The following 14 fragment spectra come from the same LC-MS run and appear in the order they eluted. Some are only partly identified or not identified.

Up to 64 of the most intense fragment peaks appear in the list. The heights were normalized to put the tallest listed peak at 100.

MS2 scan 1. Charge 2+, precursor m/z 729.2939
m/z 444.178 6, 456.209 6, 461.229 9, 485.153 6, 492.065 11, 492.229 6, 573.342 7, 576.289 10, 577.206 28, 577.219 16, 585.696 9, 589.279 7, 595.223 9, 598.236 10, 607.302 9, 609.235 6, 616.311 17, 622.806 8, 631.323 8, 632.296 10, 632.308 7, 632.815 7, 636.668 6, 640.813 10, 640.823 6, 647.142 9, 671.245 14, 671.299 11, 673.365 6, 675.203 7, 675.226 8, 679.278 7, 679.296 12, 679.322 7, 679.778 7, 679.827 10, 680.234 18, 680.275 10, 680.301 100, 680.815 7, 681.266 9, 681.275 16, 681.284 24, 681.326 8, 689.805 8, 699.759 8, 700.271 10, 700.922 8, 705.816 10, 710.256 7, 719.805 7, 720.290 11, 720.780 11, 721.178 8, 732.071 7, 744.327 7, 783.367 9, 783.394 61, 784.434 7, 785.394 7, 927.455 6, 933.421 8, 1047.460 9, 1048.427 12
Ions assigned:
- 492.23: y4
- 577.22: b5-H3PO4
- 589.28: y5
- 675.20: b5
- 680.30: prec-H3PO4²⁺
- 720.29: prec-H2O²⁺
- 720.78: prec-NH3²⁺
- 783.39: y7
- 1047.46: y9
Likeliest peptide: RSS[Phospho]PS[Phospho]PPPSEEK
ID confidence: 0.65
Other contenders: RS[Phospho]SPS[Phospho]PPPSEEK (0.20); RS[Phospho]S[Phospho]PSPPPSEEK (0.05)
Protein match: Sorting nexin-11 (SNX11, Q9Y5W9)
Protein's organism: Homo sapiens

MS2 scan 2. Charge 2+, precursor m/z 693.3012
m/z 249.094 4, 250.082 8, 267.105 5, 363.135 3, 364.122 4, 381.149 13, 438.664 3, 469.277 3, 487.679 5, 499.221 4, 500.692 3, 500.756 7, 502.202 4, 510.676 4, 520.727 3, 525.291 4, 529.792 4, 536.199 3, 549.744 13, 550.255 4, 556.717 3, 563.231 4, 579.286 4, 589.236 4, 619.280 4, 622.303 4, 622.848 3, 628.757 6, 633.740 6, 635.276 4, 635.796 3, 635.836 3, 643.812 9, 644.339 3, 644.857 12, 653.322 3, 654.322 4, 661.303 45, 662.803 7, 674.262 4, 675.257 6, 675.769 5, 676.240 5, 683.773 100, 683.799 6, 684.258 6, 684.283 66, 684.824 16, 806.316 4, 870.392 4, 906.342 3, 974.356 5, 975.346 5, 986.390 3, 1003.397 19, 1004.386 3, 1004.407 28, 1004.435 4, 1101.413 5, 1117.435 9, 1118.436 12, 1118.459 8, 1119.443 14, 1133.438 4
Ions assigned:
- 469.28: y5
- 487.68: b8²⁺
- 536.20: b9²⁺
- 661.30: prec-CH4SO²⁺
- 684.28: prec-H2O²⁺
- 870.39: y8
- 974.36: b8
Likeliest peptide: RPM[Oxidation]DGTY[Phospho]GPPAK
ID confidence: 0.85
Other contenders: RPM[Oxidation]DGT[Phospho]YGPPAK (0.05)
Bonds covered: 4 of 11
Protein match: AT-rich interactive domain-containing protein 1A (ARID1A, O14497)
Protein's organism: Homo sapiens

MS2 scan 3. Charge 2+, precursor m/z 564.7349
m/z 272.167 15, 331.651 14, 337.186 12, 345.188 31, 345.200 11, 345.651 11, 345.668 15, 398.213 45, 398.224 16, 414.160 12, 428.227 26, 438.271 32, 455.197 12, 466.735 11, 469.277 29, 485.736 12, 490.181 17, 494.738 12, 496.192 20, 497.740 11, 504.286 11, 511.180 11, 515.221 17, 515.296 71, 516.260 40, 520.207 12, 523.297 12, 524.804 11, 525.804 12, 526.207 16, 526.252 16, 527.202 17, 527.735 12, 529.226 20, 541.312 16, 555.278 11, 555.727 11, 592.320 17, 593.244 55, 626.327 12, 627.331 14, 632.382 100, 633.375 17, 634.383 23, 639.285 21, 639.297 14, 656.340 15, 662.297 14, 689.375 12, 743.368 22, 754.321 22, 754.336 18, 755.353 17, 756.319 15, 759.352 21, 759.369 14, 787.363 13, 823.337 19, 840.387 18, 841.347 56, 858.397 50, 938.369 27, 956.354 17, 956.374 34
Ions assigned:
- 272.17: y2
- 428.23: y4-H3PO4
- 490.18: b5
- 520.21: y9-H2O²⁺
- 526.21: y4
- 541.31: y5-H3PO4
- 555.73: prec-H2O²⁺
- 639.29: y5
- 656.34: y6-H3PO4
- 743.37: y7-H3PO4
- 754.32: y6
- 823.34: y7-H2O
- 841.35: y7
- 858.40: y8-H3PO4
- 938.37: y8-H2O
- 956.37: y8
Likeliest peptide: ATDSDLSS[Phospho]PR
ID confidence: 0.85
Other contenders: ATDSDLS[Phospho]SPR (0.15)
Bonds covered: 6 of 9
Protein match: BUD13 homolog (BUD13, Q9BRD0)
Protein's organism: Homo sapiens

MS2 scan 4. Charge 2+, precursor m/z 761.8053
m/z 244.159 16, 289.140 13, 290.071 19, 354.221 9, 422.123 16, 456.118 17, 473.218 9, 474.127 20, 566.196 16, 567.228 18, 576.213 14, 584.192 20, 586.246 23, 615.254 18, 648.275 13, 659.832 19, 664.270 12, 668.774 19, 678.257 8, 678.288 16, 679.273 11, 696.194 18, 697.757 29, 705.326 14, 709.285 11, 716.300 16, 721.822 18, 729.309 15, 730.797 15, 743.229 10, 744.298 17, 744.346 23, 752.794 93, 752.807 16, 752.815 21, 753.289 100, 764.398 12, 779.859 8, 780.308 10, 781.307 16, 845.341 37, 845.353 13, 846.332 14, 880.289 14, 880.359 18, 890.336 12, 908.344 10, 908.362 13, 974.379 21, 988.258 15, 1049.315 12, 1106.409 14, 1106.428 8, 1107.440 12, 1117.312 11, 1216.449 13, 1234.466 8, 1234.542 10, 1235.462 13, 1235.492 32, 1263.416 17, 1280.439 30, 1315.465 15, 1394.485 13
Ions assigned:
- 456.12: int. TEY[Phospho]-H2O
- 474.13: int. TEY[Phospho]
- 615.25: y4
- 678.26: b5
- 697.76: y10²⁺
- 744.30: y5
- 752.79: prec-H2O²⁺
- 753.29: prec-NH3²⁺
- 845.34: y6
- 890.34: b7-H2O
- 908.34: b7
- 974.38: y7
- 1216.45: y9-H2O
- 1234.47: y9
- 1394.49: y10
Likeliest peptide: KC[Carbamidomethyl]EMETEY[Phospho]QPK
ID confidence: 0.99
Bonds covered: 6 of 10
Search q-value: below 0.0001
Protein match: PPP2R1A-PPP2R2A-interacting phosphatase regulator 1 (PABIR1, Q96E09)
Protein's organism: Homo sapiens

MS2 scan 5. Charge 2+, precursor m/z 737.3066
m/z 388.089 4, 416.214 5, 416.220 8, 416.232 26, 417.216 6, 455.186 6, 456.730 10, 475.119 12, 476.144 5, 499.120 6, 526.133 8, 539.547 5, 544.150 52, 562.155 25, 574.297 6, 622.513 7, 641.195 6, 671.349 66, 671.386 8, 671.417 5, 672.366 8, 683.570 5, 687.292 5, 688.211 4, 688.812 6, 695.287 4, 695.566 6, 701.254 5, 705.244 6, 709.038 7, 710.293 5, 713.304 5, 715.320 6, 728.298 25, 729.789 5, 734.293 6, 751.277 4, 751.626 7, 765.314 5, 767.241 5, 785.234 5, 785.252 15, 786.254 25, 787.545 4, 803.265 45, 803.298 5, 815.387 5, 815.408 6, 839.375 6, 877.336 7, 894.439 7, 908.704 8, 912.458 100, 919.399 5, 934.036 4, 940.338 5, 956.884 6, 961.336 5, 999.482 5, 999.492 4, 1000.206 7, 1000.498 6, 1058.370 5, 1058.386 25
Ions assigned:
- 388.09: b3
- 416.22: y4
- 456.73: y10²⁺
- 475.12: b4
- 544.15: b5-H2O
- 562.16: b5
- 574.30: y6
- 641.20: b6-H2O
- 671.35: y7
- 728.30: prec-H2O²⁺
- 785.25: b8-H2O
- 803.27: b8
- 815.41: y9
- 894.44: y10-H2O
- 912.46: y10
- 999.48: y11
- 1058.39: b11
Likeliest peptide: SGY[Phospho]SSPGSPGTPGSR
ID confidence: 0.99
Bonds covered: 7 of 14
Protein match: Microtubule-associated protein tau (MAPT, P10636)
Protein's organism: Homo sapiens

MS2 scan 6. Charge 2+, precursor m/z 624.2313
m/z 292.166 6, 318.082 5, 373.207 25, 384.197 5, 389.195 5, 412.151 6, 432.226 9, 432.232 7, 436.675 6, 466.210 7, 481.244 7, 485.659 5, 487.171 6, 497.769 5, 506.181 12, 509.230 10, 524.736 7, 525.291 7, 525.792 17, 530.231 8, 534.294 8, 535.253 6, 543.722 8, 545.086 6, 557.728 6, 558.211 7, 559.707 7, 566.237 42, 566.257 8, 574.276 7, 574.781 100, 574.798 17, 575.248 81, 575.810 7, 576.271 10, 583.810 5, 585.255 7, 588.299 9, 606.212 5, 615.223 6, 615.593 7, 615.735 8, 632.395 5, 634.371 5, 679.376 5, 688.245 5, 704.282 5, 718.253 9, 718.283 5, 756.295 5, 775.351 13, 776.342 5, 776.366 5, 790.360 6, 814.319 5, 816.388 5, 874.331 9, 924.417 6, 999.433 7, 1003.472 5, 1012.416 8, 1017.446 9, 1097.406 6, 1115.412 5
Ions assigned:
- 432.23: y4
- 436.68: b9-H3PO4²⁺
- 485.66: b9²⁺
- 487.17: b4-H3PO4
- 575.25: prec-H3PO4²⁺
- 615.22: prec-H2O²⁺
- 718.25: b7-H3PO4
- 1012.42: y10-H3PO4
Likeliest peptide: HS[Phospho]LS[Phospho]GSSPGMK
ID confidence: 0.35
Other contenders: HS[Phospho]LSGSS[Phospho]PGMK (0.30); HS[Phospho]LSGS[Phospho]SPGMK (0.10); HSLS[Phospho]GSS[Phospho]PGMK (0.10); anything else (0.15)
Protein match: Serine/arginine repetitive matrix protein 2 (SRRM2, Q9UQ35)
Protein's organism: Homo sapiens

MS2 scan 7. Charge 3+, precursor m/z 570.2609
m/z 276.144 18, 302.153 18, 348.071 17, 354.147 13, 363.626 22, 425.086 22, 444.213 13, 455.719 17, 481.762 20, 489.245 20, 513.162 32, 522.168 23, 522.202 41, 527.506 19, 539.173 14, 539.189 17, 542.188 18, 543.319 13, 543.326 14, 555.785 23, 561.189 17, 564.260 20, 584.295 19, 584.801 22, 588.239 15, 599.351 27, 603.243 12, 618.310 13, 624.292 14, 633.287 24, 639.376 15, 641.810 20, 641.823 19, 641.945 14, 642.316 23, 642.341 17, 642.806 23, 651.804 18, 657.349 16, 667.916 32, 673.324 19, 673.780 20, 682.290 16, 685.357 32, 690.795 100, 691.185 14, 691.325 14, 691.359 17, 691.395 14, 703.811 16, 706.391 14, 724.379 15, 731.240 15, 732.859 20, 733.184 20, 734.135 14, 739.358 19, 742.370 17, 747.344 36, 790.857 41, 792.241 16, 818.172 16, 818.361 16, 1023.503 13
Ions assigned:
- 444.21: b5
- 555.79: y11-H3PO4²⁺
- 564.26: prec-H2O³⁺
- 584.30: y12-H3PO4²⁺
- 584.80: y12-H3PO4²⁺ iso1
- 624.29: y12-H2O²⁺
- 633.29: y12²⁺
- 641.81: y13-H3PO4²⁺
- 642.32: y13-H3PO4²⁺ iso1
- 682.29: y13-NH3²⁺
- 685.36: y7
- 690.80: y13²⁺
- 747.34: y14²⁺
- 790.86: y15²⁺
- 1023.50: b11-H3PO4
Likeliest peptide: GASLDGERAS[Phospho]PEAAAAR
ID confidence: 0.90
Bonds covered: 5 of 16
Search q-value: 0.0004
Protein match: Protein KRBA1 (KRBA1, A5PL33)
Protein's organism: Homo sapiens

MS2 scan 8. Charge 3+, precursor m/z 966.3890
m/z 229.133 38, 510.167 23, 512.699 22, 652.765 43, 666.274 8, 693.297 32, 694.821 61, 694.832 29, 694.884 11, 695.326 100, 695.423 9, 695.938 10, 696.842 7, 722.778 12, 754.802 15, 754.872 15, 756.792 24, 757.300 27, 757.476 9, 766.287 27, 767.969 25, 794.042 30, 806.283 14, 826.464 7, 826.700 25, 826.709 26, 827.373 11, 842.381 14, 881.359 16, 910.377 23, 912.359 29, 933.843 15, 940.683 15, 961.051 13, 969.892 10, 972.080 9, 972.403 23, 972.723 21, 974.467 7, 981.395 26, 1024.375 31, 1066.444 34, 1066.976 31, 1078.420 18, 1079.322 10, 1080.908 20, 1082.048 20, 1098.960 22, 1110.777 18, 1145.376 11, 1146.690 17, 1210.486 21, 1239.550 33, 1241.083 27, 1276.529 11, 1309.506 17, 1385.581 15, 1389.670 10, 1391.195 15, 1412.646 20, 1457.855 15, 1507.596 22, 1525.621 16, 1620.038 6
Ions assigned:
- 510.17: b4
- 512.70: y9²⁺
- 754.80: y14-NH3²⁺
- 766.29: b6
- 972.40: b17-NH3²⁺
- 1024.38: y9
- 1066.44: y19²⁺
- 1210.49: y11
- 1507.60: y14-H2O
- 1525.62: y14
Likeliest peptide: YC[Carbamidomethyl]ADQQPENHEVDTSVSGAGC[Carbamidomethyl]TTY[Phospho]K
ID confidence: 0.60
Other contenders: anything else (0.40)

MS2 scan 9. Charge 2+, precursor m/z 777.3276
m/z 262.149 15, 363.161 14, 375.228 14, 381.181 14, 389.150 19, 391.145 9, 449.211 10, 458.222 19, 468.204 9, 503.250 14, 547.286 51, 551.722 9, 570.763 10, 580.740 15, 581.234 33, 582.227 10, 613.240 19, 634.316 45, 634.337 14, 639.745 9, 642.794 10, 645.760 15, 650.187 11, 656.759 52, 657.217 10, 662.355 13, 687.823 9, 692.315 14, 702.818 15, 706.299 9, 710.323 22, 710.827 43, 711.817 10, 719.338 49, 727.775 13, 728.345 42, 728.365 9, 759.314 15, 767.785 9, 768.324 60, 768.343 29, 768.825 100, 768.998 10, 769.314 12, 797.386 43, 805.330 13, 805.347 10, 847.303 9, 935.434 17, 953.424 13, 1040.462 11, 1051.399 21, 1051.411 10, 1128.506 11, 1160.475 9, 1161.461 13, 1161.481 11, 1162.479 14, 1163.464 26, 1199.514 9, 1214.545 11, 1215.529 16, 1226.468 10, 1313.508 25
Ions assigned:
- 262.15: y2
- 503.25: b5
- 547.29: y5
- 613.24: y11²⁺
- 634.32: y6
- 656.76: y12²⁺
- 728.35: prec-H3PO4²⁺
- 768.32: prec-H2O²⁺
- 768.83: prec-NH3²⁺
- 797.39: y7
- 953.42: y9-H3PO4
- 1040.46: y10-H3PO4
- 1051.41: y9
- 1214.55: y12-H3PO4
Likeliest peptide: QLSSSS[Phospho]SYSGDISR
ID confidence: 0.55
Other contenders: QLSSSSS[Phospho]YSGDISR (0.40)
Protein match: Multidrug resistance-associated protein 1 (ABCC1, P33527)
Protein's organism: Homo sapiens

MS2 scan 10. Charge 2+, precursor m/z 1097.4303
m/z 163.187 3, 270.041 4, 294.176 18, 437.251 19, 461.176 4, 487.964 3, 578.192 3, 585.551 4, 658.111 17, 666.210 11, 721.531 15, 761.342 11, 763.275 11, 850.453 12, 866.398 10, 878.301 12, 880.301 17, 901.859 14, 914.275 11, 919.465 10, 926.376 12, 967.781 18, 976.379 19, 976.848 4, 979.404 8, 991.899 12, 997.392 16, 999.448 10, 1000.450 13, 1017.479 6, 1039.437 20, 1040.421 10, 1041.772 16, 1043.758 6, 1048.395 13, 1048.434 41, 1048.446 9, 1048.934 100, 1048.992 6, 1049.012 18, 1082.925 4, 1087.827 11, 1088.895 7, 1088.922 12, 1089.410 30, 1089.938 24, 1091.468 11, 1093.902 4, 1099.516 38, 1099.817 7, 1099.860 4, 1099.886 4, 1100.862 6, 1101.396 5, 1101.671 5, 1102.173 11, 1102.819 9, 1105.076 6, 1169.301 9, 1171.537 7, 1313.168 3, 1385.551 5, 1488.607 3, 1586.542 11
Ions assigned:
- 294.18: y2
- 461.18: y3
- 850.45: b8
- 901.86: b17-H3PO4²⁺
- 919.47: b9-H3PO4
- 976.38: y17²⁺
- 999.45: b9-H2O
- 1040.42: y18²⁺
- 1048.43: prec-H3PO4²⁺
- 1048.93: prec-H3PO4²⁺ iso1
- 1088.92: prec-NH3²⁺
- 1586.54: y13
Likeliest peptide: NKPGPNIES[Phospho]GNEDDDAS[Phospho]FK
ID confidence: 0.90
Bonds covered: 6 of 18
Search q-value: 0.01
Protein match: Eukaryotic translation initiation factor 5B (EIF5B, O60841)
Protein's organism: Homo sapiens

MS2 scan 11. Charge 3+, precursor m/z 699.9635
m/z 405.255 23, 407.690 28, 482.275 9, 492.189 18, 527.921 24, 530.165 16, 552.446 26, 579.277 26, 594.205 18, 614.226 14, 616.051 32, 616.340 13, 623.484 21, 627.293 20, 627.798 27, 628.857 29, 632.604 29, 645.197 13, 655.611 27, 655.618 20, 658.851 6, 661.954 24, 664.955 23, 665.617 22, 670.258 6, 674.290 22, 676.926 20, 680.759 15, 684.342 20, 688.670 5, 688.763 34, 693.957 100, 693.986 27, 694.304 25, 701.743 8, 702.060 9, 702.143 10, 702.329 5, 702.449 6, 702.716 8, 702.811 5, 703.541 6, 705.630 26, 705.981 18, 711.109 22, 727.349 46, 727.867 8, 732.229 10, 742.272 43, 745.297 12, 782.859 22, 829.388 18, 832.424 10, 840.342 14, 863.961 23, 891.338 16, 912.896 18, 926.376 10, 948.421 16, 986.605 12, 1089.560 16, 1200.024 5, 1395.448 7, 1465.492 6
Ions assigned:
- 530.17: int. SAY[Phospho]Q
- 616.34: y6
- 627.29: y10²⁺
- 627.80: y10²⁺ iso1
- 645.20: b5
- 693.96: prec-H2O³⁺
- 727.35: y12²⁺
- 732.23: b6
- 782.86: y13-NH3²⁺
- 912.90: y14²⁺
- 948.42: y15²⁺
- 1465.49: b11-NH3
Likeliest peptide: DSAY[Phospho]QSITHY[Phospho]RPVSASR
ID confidence: 0.85
Other contenders: anything else (0.15)
Bonds covered: 6 of 16
Protein match: Emerin (EMD, P50402)
Protein's organism: Homo sapiens

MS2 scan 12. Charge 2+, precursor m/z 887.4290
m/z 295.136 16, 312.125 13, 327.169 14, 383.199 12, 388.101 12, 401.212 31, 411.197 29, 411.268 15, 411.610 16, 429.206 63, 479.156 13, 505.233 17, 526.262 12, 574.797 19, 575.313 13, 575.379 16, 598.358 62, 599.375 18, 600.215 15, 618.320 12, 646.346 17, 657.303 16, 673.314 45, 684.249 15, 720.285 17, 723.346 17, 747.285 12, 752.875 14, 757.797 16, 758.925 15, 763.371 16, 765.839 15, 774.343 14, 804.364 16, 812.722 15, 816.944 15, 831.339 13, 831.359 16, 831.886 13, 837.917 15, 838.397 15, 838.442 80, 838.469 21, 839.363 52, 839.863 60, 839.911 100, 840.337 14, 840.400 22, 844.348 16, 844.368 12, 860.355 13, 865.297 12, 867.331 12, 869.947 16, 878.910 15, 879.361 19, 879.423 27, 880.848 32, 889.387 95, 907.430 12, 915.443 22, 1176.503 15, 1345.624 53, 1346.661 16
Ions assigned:
- 598.36: y6
- 657.30: b7
- 838.44: prec-H3PO4²⁺
- 878.91: prec-NH3²⁺
- 907.43: y9
- 1176.50: b12
Likeliest peptide: AADGGERPLAAS[Phospho]PPGTVK
ID confidence: 0.60
Other contenders: anything else (0.40)

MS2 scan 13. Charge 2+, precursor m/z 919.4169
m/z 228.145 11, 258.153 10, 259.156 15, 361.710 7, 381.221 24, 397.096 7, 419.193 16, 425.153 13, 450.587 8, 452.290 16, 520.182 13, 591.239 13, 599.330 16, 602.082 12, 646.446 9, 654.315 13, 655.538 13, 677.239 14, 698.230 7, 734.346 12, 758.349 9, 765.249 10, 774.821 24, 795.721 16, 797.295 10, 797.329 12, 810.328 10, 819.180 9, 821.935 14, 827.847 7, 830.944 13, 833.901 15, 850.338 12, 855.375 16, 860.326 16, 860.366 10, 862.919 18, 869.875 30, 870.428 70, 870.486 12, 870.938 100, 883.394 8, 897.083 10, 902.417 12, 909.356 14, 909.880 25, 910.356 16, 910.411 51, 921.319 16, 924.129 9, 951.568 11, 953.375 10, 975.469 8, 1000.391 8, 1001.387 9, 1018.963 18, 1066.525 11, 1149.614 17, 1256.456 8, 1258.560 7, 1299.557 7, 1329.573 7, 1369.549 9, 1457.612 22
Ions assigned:
- 258.15: b2
- 381.22: y3
- 425.15: b3
- 591.24: b5-H3PO4
- 860.37: y15-NH3²⁺
- 870.43: prec-H3PO4²⁺
- 902.42: b8-H3PO4
- 910.41: prec-H2O²⁺
- 1000.39: b8
- 1001.39: b8 iso1
- 1149.61: y11
- 1256.46: b11-NH3
- 1369.55: b12-NH3
- 1457.61: b13
Likeliest peptide: TRS[Phospho]PS[Phospho]PTLGESLAPHK
ID confidence: 0.80
Other contenders: anything else (0.20)

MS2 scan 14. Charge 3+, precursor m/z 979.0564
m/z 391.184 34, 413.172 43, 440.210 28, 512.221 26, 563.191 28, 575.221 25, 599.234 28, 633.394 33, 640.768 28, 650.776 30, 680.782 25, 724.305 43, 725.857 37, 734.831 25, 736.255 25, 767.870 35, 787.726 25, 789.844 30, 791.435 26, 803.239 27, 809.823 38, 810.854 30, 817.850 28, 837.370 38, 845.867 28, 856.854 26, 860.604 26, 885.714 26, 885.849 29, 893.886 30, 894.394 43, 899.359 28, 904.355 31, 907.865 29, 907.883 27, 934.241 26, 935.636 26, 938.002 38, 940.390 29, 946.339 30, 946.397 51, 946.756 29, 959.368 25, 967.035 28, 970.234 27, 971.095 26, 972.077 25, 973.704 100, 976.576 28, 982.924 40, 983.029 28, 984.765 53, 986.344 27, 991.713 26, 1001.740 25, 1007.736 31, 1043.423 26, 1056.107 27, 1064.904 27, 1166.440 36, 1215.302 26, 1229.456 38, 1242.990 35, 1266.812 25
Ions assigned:
- 391.18: y3
- 413.17: b4
- 512.22: b10-H3PO4²⁺
- 575.22: y10-NH3²⁺
- 650.78: b12-H3PO4²⁺
- 894.39: b9-H3PO4
- 899.36: y15-NH3²⁺
- 907.87: y15²⁺
- 946.40: prec-H3PO4³⁺
- 1064.90: y18-NH3²⁺
- 1166.44: y10
- 1229.46: b21²⁺
Likeliest peptide: HSTSPS[Phospho]LDSEYNEELNEDDSQSDEK
ID confidence: 0.40
Other contenders: HSTS[Phospho]PSLDSEYNEELNEDDSQSDEK (0.25); HSTSPSLDS[Phospho]EYNEELNEDDSQSDEK (0.15); HS[Phospho]TSPSLDSEYNEELNEDDSQSDEK (0.05); anything else (0.15)
Protein match: Replication factor C subunit 1 (RFC1, P35251)
Protein's organism: Homo sapiens

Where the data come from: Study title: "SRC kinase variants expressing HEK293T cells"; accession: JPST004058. Species of origin: Homo sapiens. HEK293T cells expressing GFP-fused SRC kinase domain variants were compared with GFP-only control cells. Phosphopeptides were enriched and analysed by phosphoproteomics to study the effects of the variants. Sample conditions: strain: HEK293T; material: cell lysate; extract: TiO2 phosphopeptide enrichment. Proteolytic enzyme: trypsin.